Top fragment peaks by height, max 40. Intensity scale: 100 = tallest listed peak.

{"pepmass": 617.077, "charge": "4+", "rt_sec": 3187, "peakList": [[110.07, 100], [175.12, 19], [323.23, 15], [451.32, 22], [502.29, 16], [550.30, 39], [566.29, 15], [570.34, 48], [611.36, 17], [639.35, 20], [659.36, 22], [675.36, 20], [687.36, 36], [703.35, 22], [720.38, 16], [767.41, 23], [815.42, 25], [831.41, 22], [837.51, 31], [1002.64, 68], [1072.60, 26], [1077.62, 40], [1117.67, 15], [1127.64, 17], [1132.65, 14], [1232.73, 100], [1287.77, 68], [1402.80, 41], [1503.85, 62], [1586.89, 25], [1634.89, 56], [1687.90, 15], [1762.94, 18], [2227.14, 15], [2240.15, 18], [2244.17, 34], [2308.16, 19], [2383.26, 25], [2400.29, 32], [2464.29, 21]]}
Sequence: [TMTpro]-NMHQM[Oxidation]TDGLDK[TMTpro]PGQIR [55%]; [TMTpro]-NM[Oxidation]HQMTDGLDK[TMTpro]PGQIR [45%]
These differ only in where the modification sits.
Protein: Sodium- and chloride-dependent GABA transporter 1 (Slc6a1, P23978); Position in protein: 196-211; Species: Rattus norvegicus; Precursor neutral mass: 2464.279 Da
Explained peaks (best match): 110.07 -> imm(H), 1287.77 -> y9, 1002.64 -> y6, 1503.85 -> y11, 570.34 -> y5, 1402.80 -> y10, 550.30 -> b2, 687.36 -> b3, 1586.89 -> y12-CH4SO, 815.42 -> b4, 659.36 -> a3, 175.12 -> y1, 1117.67 -> y7

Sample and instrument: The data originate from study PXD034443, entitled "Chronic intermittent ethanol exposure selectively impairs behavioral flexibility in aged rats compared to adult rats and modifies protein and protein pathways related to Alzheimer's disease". The sample analysed here came from Rattus norvegicus. Experimental condition: material: hippocampus; time: young adult (8 weeks old at start); tmt mix: ethanol gavage and water gavage rats; fraction: 4. Proteins were subjected to digestion with trypsin. Which instrument? Q Exactive HF.